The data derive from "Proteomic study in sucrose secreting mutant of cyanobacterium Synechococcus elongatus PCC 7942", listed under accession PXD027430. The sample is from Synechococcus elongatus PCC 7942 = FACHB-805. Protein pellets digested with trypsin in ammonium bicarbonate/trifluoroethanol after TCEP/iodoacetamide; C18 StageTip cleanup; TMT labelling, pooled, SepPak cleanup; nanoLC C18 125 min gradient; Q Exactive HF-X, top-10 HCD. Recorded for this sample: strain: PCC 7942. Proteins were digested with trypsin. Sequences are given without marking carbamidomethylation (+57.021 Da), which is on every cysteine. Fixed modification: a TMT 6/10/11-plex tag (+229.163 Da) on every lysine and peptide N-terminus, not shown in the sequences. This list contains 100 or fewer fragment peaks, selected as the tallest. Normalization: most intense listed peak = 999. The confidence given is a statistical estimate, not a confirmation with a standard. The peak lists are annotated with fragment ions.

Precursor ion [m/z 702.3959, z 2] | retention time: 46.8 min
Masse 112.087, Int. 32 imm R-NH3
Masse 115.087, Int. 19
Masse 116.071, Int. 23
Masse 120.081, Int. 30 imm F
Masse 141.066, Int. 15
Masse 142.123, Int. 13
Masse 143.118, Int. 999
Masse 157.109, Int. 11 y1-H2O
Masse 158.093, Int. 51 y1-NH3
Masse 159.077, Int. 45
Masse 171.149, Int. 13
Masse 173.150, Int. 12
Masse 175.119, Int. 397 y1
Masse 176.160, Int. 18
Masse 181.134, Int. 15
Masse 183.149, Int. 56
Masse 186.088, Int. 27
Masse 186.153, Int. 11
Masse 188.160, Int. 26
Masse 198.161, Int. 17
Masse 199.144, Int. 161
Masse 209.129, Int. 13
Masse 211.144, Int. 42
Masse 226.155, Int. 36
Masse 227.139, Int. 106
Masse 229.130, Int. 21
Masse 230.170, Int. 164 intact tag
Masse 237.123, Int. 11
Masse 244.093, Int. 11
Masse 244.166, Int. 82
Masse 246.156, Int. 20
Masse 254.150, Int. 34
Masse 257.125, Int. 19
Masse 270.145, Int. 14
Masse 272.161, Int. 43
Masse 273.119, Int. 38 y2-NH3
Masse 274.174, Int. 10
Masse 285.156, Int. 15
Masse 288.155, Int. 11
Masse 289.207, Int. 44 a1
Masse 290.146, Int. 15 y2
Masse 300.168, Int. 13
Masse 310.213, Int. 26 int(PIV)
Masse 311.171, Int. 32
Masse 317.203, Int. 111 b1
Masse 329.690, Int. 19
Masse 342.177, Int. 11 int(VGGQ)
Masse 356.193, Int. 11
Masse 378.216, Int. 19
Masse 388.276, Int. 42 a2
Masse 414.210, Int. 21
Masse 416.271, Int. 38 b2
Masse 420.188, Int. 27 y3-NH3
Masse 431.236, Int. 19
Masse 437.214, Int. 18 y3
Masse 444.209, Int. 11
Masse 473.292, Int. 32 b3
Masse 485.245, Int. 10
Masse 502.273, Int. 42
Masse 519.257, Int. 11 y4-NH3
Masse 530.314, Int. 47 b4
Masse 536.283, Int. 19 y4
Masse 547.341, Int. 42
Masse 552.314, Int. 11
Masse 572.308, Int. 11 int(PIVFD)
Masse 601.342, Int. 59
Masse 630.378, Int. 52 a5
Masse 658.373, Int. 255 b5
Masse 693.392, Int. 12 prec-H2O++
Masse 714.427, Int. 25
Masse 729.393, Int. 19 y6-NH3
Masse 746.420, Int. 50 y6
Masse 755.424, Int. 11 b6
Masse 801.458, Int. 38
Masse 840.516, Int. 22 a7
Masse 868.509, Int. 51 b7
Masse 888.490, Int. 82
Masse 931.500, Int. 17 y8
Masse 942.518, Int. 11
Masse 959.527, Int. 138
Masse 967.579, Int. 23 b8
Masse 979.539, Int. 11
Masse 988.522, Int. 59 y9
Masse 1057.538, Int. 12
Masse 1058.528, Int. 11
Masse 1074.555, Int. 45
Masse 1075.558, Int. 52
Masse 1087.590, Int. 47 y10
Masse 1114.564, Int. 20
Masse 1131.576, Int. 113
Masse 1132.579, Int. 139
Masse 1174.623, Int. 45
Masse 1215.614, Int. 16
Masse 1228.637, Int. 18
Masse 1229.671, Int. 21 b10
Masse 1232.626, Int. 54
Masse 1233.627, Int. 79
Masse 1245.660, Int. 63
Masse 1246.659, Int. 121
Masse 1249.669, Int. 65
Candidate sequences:
#1 SVGGQPIVFDR 0.99
PTMs: only the fixed ones; Formula: C60[13C]4H103N16[15N]O18; Calculated monoisotopic mass: 1402.7772 Da; Bond coverage: 10 of 10; Neutral mass: 1402.777 Da; Residues the ladder does not order: none